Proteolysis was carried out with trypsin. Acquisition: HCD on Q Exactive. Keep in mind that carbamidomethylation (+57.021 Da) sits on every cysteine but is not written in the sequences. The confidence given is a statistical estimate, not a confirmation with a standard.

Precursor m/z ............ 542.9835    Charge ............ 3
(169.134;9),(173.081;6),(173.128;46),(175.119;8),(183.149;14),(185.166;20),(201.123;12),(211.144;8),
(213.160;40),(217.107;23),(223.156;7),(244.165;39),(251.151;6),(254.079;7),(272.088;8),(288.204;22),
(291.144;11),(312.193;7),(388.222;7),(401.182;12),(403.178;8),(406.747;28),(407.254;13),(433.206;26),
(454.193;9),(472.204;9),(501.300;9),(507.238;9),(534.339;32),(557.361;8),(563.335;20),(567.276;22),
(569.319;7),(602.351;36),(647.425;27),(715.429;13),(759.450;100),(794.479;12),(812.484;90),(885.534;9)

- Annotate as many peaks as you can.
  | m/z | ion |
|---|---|
| 244.165 | y2 +PK |
| 388.222 | y4 +GS |
| 501.300 | y5 +L |
| 251.151 | y5^2 |
| 602.351 | y6 +T |
| 715.429 | y7 +L |
| 812.484 | y8 +P |
| 406.747 | y8^2 |
| 201.123 | b2 +SI |
| 403.178 | b4 +DS |
| 794.479 | y8-H2O |
| 472.204 | b5-H2O |
| 173.128 | a2 |
| 312.193 | PLT internal |

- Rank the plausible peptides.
  SIDSSIVLPLTLGSPK
Match confidence: 99%
Close rivals: -

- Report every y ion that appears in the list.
  y2, y4, y5, y6, y7 and y8.

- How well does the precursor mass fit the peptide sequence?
  We calculate m/z 542.9819, so the error is +2.9 ppm.

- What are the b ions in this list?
  b2 and b4.